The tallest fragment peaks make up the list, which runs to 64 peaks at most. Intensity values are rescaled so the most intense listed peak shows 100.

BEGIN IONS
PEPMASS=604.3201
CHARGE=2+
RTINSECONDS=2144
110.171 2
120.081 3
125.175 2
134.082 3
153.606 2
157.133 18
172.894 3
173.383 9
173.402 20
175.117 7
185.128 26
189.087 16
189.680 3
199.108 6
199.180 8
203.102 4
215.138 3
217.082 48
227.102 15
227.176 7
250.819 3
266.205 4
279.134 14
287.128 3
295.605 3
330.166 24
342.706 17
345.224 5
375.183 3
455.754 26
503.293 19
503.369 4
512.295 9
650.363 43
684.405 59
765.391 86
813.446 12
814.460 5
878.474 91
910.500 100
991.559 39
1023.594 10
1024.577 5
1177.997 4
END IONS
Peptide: SEILDFSQLR
Assignment confidence: near certain, 99%
Calculated mass: 1206.6245 Da
Precursor error: +1.0 ppm
Intensity explained: 49%
Cleavages seen: 6 of 9
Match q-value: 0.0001
Species: Ferrimicrobium acidiphilum
Observed mass: 1206.626 Da
Marked peaks: 120.081 is F immonium | 175.117 is y1+ | 189.087 is a2+ | 199.180 is IL-CO internal | 217.082 is b2+ | 227.176 is IL internal | 330.166 is b3+ | 503.293 is y4+ | 650.363 is y5+ | 765.391 is y6+ | 878.474 is y7+ | 991.559 is y8+

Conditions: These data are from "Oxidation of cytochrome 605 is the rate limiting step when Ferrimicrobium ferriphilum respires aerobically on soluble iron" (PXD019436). Sample source (organism): Ferrimicrobium acidiphilum DSM 19497. Sample details: run type: fraction series; strain: DSM 19497; material: cells; fraction: basic reverse phase fraction 10. Digestion was done with trypsin. For these measurements the instrument was Orbitrap Fusion and fragmentation was done by HCD.